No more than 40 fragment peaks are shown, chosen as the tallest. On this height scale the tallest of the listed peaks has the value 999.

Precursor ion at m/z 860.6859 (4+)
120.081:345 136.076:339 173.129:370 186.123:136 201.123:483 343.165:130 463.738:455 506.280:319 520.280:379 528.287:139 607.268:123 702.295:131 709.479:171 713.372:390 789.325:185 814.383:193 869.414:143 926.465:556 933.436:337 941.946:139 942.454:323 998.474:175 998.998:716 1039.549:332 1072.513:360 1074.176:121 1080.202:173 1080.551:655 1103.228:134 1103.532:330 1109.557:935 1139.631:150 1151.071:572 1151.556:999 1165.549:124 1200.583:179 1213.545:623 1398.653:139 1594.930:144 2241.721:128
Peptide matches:
1. LSGSARPQELVGTFIQQEVGKPEDEASGSFFK picked at isotope +1	0.90
Modifications: none
Elemental formula: C152H236N40O51
Monoisotopic mass: 3437.7103 Da
Explained intensity: 51%
Source protein: Protein transport protein Sec16A (SEC16A, O15027)
Location: 533-564
Species: Homo sapiens
Neutral mass: 3438.714 Da (M+1 peak)
Explained peaks: 120.081 = imm(F); 173.129 = a2; 186.123 = internal GK; 201.123 = b2; 463.738 = b9²⁺; 520.280 = b10²⁺; 528.287 = y4; 607.268 = y11²⁺; 713.372 = b14-H2O²⁺; 869.414 = y16-NH3²⁺; 926.465 = b9; 933.436 = y17-NH3²⁺; 941.946 = y17²⁺; 942.454 = y17²⁺+i; 998.474 = y18²⁺; 1039.549 = b10; 1080.202 = y30³⁺; 1151.071 = y21²⁺; 1200.583 = y22²⁺; 1213.545 = y11; 1398.653 = y13

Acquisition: Organism: Homo sapiens. Proteins were cut into peptides with trypsin. MS/MS fragmentation: HCD.